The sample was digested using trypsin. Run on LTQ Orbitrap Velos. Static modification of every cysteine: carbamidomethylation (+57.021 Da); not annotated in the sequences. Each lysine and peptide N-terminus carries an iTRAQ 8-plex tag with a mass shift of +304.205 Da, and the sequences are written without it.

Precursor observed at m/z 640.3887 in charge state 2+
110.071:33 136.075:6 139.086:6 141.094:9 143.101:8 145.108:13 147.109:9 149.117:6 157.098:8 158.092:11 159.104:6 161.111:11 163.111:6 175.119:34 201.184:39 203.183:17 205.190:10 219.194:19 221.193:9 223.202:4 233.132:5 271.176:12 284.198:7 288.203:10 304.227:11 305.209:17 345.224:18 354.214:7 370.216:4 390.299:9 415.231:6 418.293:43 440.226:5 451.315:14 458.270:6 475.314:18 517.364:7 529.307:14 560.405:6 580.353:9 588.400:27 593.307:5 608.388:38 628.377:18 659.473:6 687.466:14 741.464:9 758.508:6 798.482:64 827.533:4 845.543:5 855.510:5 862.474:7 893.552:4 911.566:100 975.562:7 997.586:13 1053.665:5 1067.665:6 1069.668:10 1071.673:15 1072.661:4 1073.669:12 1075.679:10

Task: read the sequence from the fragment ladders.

The precursor m/z of 640.3887 at charge 2+ translates to a neutral mass of 1278.763 Da.

In the y series, reading runs from the C-terminus and begins at water plus a proton (19.018):
y1 175.119: +156.101 = R
y2 288.203: +113.084 = L/I
y(n) 593.307: +305.104 = residues not identified by this step
y(n) 862.474: +269.167 = a gap consistent with L/I + R
Whole peptide (MH+) minus the last y ion: 417.30 = L/I with the terminal +304.21

b series, read from the N-terminus, beginning at a proton (1.007):
b1 418.293: +417.286 = L/I with the terminal +304.21
b2 475.314: +57.021 = G
b3 588.400: +113.086 = L/I
b4 687.466: +99.066 = V
b5 758.508: +71.042 = A
b6 845.543: +87.035 = S
Delta (MH+ - H2O - last b): 416.22 = residues not identified by this step

Given the precursor mass, the b ion at 845.543 and the y ion at 288.203 break bonds that are 147.03 apart: M(+15.99)

The peptide LGLVASM(ox)IR is the match, with a theoretical mass of 1278.764 Da. The mass differences alone cannot distinguish L from I.

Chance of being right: 99%
Annotation:
y1	175.119
y2	288.203
y5	593.307
y8	862.474
b1	418.293
b2	475.314
b3	588.400
b4	687.466
b5	758.508
b6	845.543
y1-17	158.092
y2-17	271.176
y4-64	458.270
y5-64	529.307
y6-64	628.377
y7-64	741.464
y8-64	798.482
b6-18	827.533
a1	390.299
a3	560.405
a4	659.473
prec-64^2	608.388
int LVA	284.198